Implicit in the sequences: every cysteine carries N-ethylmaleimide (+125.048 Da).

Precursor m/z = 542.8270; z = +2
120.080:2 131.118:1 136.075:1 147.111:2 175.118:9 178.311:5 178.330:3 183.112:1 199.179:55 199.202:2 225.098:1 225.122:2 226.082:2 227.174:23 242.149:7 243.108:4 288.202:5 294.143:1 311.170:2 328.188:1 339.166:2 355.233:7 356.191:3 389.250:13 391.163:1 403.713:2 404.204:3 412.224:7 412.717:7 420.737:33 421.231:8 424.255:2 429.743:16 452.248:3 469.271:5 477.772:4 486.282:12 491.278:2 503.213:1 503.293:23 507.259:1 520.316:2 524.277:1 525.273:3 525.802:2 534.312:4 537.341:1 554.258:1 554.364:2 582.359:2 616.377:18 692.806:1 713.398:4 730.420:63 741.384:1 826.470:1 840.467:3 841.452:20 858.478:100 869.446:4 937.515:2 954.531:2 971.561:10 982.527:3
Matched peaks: 175.118 [y1]; 199.179 [a2]; 227.174 [b2]; 242.149 [int. LQ]; 243.108 [int. QN]; 288.202 [y2]; 355.233 [b3]; 356.191 [int. LQN]; 389.250 [y3]; 420.737 [y7-H2O(2+)]; 421.231 [y7-NH3(2+)]; 429.743 [y7(2+)]; 452.248 [b4-NH3]; 469.271 [b4]; 477.772 [y8-NH3(2+)]; 486.282 [y8(2+)]; 503.293 [y4]; 534.312 [precursor-NH3(2+)]; 554.364 [a5]; 582.359 [b5]; 616.377 [y5]; 713.398 [y6-NH3]; 730.420 [y6]; 840.467 [y7-H2O]; 841.452 [y7-NH3]; 858.478 [y7]; 954.531 [y8-NH3]; 971.561 [y8]
ID: LLQNLNTLR
Estimated probability: 99%
Other contenders: -
Elemental formula: C47H85N15O14
Calculated monoisotopic mass: 1083.6400 Da
Mass error: -0.5 ppm
Bonds covered: 8 of 8
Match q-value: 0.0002
Neutral mass: 1083.639 Da
Specificity: one end was not made by the enzyme

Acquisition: Organisms in this study: Yarrowia lipolytica and Rhodotorula toruloides. Sample conditions: strain: IFO0880; material: cells; method: label-free data-dependent acquisition, Orbitrap Fusion Lumos. Digestion was done with trypsin. Fragmentation used: HCD.